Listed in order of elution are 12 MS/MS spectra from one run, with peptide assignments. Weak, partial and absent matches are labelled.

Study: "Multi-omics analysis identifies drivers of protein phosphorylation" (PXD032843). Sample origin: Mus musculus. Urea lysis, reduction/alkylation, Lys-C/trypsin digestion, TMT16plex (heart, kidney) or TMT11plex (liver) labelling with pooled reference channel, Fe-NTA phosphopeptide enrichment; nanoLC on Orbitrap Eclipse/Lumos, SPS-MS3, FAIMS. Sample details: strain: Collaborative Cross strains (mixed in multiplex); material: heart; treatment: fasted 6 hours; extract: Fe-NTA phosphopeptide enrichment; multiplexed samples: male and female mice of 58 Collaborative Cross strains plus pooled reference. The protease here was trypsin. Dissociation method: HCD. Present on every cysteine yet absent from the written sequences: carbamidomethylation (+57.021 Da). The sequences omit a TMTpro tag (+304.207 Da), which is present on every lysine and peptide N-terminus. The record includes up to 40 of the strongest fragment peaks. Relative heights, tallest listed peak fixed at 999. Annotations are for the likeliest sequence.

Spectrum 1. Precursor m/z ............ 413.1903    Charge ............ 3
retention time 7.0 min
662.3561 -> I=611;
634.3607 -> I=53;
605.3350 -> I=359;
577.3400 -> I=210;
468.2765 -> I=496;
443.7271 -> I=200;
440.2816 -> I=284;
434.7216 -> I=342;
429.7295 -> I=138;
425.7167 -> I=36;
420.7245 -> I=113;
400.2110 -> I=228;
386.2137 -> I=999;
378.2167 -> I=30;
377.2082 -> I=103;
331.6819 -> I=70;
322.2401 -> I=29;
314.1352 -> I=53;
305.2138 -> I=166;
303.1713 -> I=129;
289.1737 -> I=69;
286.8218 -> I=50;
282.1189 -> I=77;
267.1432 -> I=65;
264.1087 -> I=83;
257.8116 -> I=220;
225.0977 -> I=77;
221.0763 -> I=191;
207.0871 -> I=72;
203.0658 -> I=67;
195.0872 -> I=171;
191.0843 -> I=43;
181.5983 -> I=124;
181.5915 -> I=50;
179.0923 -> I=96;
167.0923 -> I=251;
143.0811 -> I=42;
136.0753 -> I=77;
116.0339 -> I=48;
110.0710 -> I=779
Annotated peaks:
mz,ion
221.0763,y2 +SD
468.2765,b1 +Y
605.3350,b2 +H
303.1713,b2(2+)
662.3561,b3 +G
331.6819,b3(2+)
400.2110,b4(2+) +H
443.7271,b5(2+) +S
116.0339,y1-18
203.0658,y2-18
434.7216,b5-18(2+)
440.2816,a1
577.3400,a2
634.3607,a3
167.0923,internal HG-28
195.0872,internal HG
207.0871,internal HS-18
225.0977,internal HS
264.1087,internal GHS-18
282.1189,internal GHS
110.0710,imm H
136.0753,imm Y
305.2138,whole tag
Proposed sequence: YHGHSMSD (98%)

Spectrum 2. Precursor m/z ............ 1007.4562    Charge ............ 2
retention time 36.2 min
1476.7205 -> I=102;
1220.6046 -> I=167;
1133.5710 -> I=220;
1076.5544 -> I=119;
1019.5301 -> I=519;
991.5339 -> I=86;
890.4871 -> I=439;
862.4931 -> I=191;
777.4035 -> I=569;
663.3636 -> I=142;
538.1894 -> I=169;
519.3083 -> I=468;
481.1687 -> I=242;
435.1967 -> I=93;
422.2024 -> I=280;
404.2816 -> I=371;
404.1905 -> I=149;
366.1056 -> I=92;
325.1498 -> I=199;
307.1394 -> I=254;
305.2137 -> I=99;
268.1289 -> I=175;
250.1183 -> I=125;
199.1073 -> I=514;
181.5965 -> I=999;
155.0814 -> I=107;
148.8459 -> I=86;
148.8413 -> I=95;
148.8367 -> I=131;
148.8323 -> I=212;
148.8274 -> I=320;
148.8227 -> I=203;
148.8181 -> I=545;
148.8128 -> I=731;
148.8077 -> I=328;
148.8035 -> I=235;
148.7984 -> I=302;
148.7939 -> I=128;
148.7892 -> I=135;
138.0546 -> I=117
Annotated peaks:
mz,ion
481.1687,y4
538.1894,y5 +G
404.2816,b1 +V
519.3083,b2 +D
663.3636,b4 +GS
777.4035,b5 +N
890.4871,b6 +L
1019.5301,b7 +E
1076.5544,b8 +G
1133.5710,b9 +G
1220.6046,b10 +S
1476.7205,b12 +QQ
199.1073,y2-98
366.1056,y3-18
862.4931,a6
991.5339,a7
305.2137,whole tag
Proposed sequence: VDGSNLEGGSQQGPST[Phospho]P (90%); alternatively VDGSNLEGGSQQGPS[Phospho]TP (5%)

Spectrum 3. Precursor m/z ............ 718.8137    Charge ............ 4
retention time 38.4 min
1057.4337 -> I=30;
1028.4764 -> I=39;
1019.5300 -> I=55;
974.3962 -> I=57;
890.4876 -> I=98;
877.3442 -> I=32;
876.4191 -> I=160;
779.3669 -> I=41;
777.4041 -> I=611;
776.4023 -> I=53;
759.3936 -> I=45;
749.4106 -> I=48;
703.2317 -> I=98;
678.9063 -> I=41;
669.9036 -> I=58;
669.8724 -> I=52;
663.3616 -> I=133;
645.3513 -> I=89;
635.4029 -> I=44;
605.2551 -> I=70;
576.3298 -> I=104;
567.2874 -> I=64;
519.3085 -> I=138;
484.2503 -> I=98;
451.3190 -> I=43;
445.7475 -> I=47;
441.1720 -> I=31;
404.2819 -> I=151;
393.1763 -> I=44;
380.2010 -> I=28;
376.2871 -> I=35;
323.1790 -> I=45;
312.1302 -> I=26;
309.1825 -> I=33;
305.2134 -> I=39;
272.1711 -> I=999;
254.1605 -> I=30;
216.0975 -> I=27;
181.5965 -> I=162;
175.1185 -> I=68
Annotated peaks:
mz,ion
175.1185,y1 +R
272.1711,y2 +P
484.2503,y4 +PD
877.3442,y7 +PN[Deamidated]T[Phospho]
974.3962,y8 +P
404.2819,b1 +V
519.3085,b2 +D
576.3298,b3 +G
663.3616,b4 +S
777.4041,b5 +N
890.4876,b6 +L
1019.5300,b7 +E
254.1605,y2-18
567.2874,y5-98
779.3669,y7-98
876.4191,y8-98
1057.4337,y9-18
645.3513,b4-18
759.3936,b5-18
376.2871,a1
749.4106,a5
216.0975,internal SQ
703.2317,internal PPN[Deamidated]T[Phospho]PD
305.2134,whole tag
Proposed sequence: VDGSNLEGGSQQGPS[Phospho]TPPN[Deamidated]T[Phospho]PDPR (90%)

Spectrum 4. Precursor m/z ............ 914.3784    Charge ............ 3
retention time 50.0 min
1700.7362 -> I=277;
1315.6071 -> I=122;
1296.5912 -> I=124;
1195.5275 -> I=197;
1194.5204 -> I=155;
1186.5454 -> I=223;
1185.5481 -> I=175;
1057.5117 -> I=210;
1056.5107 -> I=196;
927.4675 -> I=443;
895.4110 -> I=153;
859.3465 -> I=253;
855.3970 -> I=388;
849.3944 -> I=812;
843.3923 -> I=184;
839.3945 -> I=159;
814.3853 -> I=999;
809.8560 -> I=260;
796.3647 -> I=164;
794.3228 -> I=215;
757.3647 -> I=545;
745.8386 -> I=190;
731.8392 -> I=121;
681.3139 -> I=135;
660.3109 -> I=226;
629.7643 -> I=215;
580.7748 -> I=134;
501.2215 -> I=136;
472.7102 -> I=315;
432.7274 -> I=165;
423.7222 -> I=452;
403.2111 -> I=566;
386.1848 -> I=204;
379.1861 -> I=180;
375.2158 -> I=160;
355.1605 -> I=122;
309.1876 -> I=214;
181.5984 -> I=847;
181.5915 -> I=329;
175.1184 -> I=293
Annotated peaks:
mz,ion
175.1184,y1 +R
403.2111,y3 +PM
660.3109,y6 +GAE
757.3647,y7 +P
379.1861,y7(2+)
814.3853,y8 +G
927.4675,y9 +I
1056.5107,y10 +E
1185.5481,y11 +E
386.1848,y3-17
1296.5912,y12-18
629.7643,b9-98(2+)
794.3228,b12-98(2+)
355.1605,internal PGAE
1057.5117,y10 M+1
1186.5454,y11 M+1
Proposed sequence: RS[Phospho]S[Phospho]NN[Deamidated]GGMSAEEEIGPGAEPMR (75%); alternatively RS[Phospho]S[Phospho]N[Deamidated]NGGMSAEEEIGPGAEPMR (15%)

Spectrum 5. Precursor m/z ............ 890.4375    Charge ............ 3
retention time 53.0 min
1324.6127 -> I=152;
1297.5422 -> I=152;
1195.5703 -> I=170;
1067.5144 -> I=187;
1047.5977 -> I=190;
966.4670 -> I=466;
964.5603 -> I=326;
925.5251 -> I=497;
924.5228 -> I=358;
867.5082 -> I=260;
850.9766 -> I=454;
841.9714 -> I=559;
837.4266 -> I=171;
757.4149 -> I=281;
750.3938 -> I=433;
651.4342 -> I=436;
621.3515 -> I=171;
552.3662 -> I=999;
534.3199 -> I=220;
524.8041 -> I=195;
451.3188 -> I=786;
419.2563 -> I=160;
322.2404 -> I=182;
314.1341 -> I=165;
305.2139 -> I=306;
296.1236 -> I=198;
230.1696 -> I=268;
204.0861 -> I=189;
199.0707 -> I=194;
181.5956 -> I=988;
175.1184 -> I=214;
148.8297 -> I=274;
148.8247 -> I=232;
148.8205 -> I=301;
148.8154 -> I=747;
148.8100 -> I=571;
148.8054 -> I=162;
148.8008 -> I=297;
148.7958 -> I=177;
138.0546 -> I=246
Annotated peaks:
mz,ion
451.3188,y1 +K
552.3662,y2 +T
651.4342,y3 +V
867.5082,y5 +SE
964.5603,y6 +P
534.3199,b2 +TQ
621.3515,b3 +S
750.3938,b4 +E
837.4266,b5 +S
966.4670,b6 +E
1067.5144,b7 +T
1195.5703,b8 +Q
1324.6127,b9 +E
1047.5977,y7-98
296.1236,internal PSE-18
314.1341,internal PSE
305.2139,whole tag
Proposed sequence: TQSESETQESLT[Phospho]PSEVTK (95%); alternatively TQSESETQES[Phospho]LTPSEVTK (5%)

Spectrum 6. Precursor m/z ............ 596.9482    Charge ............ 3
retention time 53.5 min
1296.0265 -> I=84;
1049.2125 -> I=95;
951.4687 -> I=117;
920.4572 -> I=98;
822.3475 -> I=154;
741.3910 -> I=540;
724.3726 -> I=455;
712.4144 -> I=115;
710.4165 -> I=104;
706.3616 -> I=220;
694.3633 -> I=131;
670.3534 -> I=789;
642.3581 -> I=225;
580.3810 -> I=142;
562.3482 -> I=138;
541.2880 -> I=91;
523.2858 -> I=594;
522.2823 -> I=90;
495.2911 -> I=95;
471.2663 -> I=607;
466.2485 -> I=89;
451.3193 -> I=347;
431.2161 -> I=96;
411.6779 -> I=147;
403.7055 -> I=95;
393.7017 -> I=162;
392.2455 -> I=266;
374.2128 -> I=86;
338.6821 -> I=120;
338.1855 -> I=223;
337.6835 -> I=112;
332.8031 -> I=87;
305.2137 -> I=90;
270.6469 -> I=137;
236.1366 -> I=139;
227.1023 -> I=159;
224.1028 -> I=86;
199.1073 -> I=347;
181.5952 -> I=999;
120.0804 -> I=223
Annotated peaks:
mz,ion
374.2128,y4
471.2663,y5 +P
236.1366,y5(2+)
822.3475,y8 +PSS[Phospho]
411.6779,y8(2+)
392.2455,b1 +S
523.2858,b2 +M
670.3534,b3 +F
741.3910,b4 +A
270.6469,y6-98(2+)
724.3726,y8-98
495.2911,a2
642.3581,a3
199.1073,internal PE-28
227.1023,internal PE
120.0804,imm F
305.2137,whole tag
Proposed sequence: SMFAPEPSS[Phospho]PGAAR (95%); alternatively SMFAPEPS[Phospho]SPGAAR (5%)

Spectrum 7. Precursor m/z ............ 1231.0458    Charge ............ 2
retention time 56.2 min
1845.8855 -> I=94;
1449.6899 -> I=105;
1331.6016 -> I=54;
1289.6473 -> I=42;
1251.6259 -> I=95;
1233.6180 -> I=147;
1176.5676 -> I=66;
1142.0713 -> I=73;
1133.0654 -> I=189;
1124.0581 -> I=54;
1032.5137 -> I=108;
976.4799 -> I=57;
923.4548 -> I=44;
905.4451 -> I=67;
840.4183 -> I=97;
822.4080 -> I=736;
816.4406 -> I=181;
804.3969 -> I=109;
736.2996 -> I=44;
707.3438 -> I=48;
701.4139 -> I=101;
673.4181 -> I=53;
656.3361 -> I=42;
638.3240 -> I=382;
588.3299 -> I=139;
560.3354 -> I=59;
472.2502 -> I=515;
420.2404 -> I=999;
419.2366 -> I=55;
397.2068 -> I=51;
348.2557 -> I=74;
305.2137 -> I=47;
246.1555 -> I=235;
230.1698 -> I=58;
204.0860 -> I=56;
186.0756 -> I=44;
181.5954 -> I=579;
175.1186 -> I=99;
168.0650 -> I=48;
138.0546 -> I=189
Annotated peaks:
mz,ion
175.1186,y1 +R
246.1555,y2 +A
472.2502,y4 +PE
736.2996,y6 +PS[Phospho]
420.2404,b1 +D
588.3299,b3 +PA
701.4139,b4 +L
816.4406,b5 +D
638.3240,y6-98
822.4080,y8-98
923.4548,y9-98
1251.6259,y13-98
1331.6016,y13-18
560.3354,a3
673.4181,a4
397.2068,internal PALD
305.2137,whole tag
Proposed sequence: DPALDT[Phospho]NGSLATPSPS[Phospho]PEAR at M+1 (55%); alternatively DPALDTNGS[Phospho]LATPSPS[Phospho]PEAR at M+1 (10%); alternatively DPALDT[Phospho]N[Deamidated]GS[Phospho]LATPSPSPEAR (5%); alternatively DPALDT[Phospho]NGSLATPS[Phospho]PSPEAR at M+1 (5%); alternatively none of these (25%)

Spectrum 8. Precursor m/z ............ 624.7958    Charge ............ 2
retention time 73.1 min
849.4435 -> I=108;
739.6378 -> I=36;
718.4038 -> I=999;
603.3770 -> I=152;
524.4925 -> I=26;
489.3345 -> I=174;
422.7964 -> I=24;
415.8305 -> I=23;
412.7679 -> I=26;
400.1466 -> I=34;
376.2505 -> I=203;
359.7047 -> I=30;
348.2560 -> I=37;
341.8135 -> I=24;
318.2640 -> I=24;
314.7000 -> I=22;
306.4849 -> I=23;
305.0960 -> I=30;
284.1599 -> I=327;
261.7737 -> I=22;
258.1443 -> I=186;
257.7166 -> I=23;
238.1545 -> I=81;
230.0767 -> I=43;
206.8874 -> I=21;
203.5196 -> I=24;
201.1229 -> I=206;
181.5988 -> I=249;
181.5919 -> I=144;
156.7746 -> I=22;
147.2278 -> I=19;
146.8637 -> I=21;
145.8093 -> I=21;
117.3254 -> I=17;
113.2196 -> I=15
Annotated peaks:
mz,ion
400.1466,y3 +TS[Phospho]I
376.2505,b1 +A
489.3345,b2 +L
603.3770,b3 +N
718.4038,b4 +D
849.4435,b5 +M
201.1229,y2-98
348.2560,a1
230.0767,internal ND
Proposed sequence: ALNDMTS[Phospho]I (85%); alternatively ALNDMT[Phospho]SI (10%)

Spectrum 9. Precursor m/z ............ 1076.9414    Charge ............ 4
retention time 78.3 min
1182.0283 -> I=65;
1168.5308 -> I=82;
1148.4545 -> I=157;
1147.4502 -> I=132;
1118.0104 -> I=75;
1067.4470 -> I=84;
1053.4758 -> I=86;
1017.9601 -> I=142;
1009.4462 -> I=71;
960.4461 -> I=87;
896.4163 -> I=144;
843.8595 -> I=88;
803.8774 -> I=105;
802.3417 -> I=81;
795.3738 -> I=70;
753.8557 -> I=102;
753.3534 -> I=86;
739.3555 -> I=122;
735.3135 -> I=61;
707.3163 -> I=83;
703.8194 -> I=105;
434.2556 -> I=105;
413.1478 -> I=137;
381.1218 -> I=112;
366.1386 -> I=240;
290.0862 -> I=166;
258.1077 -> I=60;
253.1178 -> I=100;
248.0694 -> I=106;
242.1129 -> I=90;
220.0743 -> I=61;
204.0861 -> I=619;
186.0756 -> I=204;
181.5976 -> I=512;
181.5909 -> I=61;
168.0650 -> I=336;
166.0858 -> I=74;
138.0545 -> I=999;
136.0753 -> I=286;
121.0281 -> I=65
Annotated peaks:
mz,ion
166.0858,y1 +F
253.1178,y2 +S
413.1478,y3 +C
1147.4502,y10
434.2556,b1 +E
802.3417,b11(2+)
703.8194,b10-98(2+)
753.3534,b11-98(2+)
803.8774,b12-98(2+)
843.8595,b12-18(2+)
896.4163,b14-98(2+)
960.4461,b15-98(2+)
1017.9601,b16-98(2+)
1053.4758,b17-98(2+)
1182.0283,b19-98(2+)
242.1129,internal PGS
381.1218,internal CGY
136.0753,imm Y
753.8557,b11-98(2+) M+1
1148.4545,y10 M+1
Proposed sequence: EGS[Phospho]SEEESREVTGQQDAQEYENYQPGSLCGYCSF (40%); alternatively EGSS[Phospho]EEESREVTGQQDAQEYENYQPGSLCGYCSF (30%); alternatively EGSSEEES[Phospho]REVTGQQDAQEYENYQPGSLCGYCSF (20%)

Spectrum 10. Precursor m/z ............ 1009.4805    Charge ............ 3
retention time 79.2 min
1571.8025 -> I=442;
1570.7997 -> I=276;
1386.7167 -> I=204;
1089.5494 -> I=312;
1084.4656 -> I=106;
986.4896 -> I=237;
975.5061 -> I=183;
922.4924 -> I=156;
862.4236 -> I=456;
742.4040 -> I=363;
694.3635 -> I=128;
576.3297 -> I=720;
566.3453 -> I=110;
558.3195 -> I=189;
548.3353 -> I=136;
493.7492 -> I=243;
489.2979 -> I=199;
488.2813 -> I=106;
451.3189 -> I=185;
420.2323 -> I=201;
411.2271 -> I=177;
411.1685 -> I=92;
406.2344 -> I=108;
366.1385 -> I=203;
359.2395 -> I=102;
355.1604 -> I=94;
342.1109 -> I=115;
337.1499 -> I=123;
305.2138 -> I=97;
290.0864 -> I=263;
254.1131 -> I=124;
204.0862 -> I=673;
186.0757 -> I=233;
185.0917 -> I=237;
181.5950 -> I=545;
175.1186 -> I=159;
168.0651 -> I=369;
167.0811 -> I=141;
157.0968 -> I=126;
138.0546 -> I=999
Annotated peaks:
mz,ion
175.1186,y1 +R
359.2395,y3 +AI
488.2813,y4 +E
862.4236,y8
975.5061,y9 +L
1089.5494,y10 +N
1386.7167,y13 +PSL
1570.7997,y15 +PS
489.2979,b2 +PS
576.3297,b3 +S
1084.4656,b7
558.3195,b3-18
742.4040,b5-98
986.4896,b7-98
548.3353,a3
305.2138,whole tag
1571.8025,y15 M+1
Proposed sequence: PSSPS[Phospho]PM[Oxidation]PSSTPSPSLNLGSTEEAIR (85%); alternatively none of these (15%)

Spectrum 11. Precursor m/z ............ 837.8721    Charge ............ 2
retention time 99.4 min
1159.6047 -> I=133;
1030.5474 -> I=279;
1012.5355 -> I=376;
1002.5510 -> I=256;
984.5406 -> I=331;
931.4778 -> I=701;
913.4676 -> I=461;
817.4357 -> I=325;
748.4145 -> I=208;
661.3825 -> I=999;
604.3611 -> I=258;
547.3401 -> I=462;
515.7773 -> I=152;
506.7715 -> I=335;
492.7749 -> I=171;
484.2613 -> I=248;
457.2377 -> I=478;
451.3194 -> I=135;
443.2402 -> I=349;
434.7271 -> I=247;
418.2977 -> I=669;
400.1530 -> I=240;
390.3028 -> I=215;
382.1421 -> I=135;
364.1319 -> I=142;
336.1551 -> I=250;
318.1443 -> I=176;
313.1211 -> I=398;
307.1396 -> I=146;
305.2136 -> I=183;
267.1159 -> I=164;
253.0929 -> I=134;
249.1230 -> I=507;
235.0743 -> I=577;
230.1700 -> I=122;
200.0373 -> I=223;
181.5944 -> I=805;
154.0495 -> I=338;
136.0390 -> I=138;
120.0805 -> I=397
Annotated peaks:
mz,ion
313.1211,y2 +M[Oxidation]F
400.1530,y3 +S
418.2977,b1 +I
547.3401,b2 +E
604.3611,b3 +G
661.3825,b4 +G
748.4145,b5 +S
249.1230,y2-64
336.1551,y3-64
382.1421,y3-18
817.4357,b6-98
931.4778,b7-98
1030.5474,b8-98
390.3028,a1
235.0743,internal SM[Oxidation]
120.0805,imm F
305.2136,whole tag
Proposed sequence: IEGGSS[Phospho]NVFSM[Oxidation]F (98%)

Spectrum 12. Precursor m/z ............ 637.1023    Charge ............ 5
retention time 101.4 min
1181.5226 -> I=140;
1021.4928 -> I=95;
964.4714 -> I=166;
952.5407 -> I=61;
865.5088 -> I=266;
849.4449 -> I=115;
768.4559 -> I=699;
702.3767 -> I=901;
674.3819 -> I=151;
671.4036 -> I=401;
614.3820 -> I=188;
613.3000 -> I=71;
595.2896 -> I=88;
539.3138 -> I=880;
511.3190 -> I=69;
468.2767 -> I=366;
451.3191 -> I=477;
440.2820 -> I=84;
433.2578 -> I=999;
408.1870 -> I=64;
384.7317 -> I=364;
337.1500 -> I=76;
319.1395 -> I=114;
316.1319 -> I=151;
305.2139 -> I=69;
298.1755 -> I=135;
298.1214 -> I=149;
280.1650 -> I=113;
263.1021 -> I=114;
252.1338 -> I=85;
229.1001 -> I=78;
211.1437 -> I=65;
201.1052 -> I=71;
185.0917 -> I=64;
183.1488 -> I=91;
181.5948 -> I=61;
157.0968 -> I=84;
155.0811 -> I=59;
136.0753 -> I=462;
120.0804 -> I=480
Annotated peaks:
mz,ion
451.3191,y1 +K
614.3820,y2 +Y
671.4036,y3 +G
768.4559,y4 +P
384.7317,y4(2+)
865.5088,y5 +P
433.2578,y5(2+)
952.5407,y6 +S
468.2767,b1 +Y
539.3138,b2 +A
702.3767,b3 +Y
849.4449,b4 +F
964.4714,b5 +N[Deamidated]
1021.4928,b6 +G
1181.5226,b7 +C
440.2820,a1
511.3190,a2
674.3819,a3
155.0811,internal PG
157.0968,internal SP-28
183.1488,internal PL-28
185.0917,internal SP
201.1052,internal PM-28
211.1437,internal PL
229.1001,internal PM
252.1338,internal PPG
263.1021,internal FN[Deamidated]
280.1650,internal PLS-18
298.1214,internal SPM-18
298.1755,internal PLS
316.1319,internal SPM
613.3000,internal PLSPMS
120.0804,imm F
136.0753,imm Y
305.2139,whole tag
Proposed sequence: YAYFN[Deamidated]GCS[Phospho]SPTAPLSPMSPPGYK (90%)